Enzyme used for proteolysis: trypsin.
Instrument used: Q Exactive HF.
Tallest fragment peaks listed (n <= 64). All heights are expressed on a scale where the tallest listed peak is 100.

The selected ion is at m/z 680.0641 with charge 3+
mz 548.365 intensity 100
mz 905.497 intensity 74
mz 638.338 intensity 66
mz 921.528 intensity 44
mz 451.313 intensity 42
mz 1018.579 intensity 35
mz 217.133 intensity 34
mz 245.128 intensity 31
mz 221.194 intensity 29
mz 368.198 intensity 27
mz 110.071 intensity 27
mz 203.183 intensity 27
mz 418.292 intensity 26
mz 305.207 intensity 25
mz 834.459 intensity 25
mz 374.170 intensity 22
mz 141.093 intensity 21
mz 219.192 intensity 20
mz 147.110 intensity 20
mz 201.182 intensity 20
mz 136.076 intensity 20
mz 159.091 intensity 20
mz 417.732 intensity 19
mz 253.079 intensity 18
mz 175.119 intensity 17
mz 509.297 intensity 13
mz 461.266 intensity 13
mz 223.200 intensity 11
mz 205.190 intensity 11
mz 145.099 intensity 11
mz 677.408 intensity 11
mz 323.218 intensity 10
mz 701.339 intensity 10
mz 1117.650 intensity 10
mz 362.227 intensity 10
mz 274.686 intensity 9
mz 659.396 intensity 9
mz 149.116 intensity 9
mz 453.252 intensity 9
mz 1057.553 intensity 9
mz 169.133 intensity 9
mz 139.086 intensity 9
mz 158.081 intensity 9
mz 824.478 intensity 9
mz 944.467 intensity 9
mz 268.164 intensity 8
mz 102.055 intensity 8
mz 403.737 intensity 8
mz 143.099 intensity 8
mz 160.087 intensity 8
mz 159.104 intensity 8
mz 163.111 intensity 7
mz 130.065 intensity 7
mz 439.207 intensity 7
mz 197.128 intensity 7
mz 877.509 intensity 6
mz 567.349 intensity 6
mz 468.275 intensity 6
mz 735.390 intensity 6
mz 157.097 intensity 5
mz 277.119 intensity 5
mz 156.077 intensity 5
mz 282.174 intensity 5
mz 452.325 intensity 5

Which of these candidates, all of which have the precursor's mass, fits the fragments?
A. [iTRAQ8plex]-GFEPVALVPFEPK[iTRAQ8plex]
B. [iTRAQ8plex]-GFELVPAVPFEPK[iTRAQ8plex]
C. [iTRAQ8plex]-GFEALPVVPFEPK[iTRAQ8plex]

Best fit: A
b and y ions matched: 16 for A, 12 for B and 12 for C.

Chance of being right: 0.99
Peak identities: y_1 = 451.313 | y_2 = 548.365 | y_2^2+ = 274.686 | y_3 = 677.408 | y_4 = 824.478 | y_5 = 921.528 | y_5^2+ = 461.266 | y_7^2+ = 567.349 | b_1 = 362.227 | b_2 = 509.297 | b_3 = 638.338 | b_4 = 735.390 | b_5 = 834.459 | b_6 = 905.497 | b_7 = 1018.579 | b_8 = 1117.650 | y_3-H2O = 659.396 | y_4-H2O^2+ = 403.737 | internal-PV-CO = 169.133 | internal-PV = 197.128 | internal-PF-CO = 217.133 | internal-PF = 245.128 | internal-PVA = 268.164 | internal-FEP = 374.170 | immonium E = 102.055 | whole tag = 305.207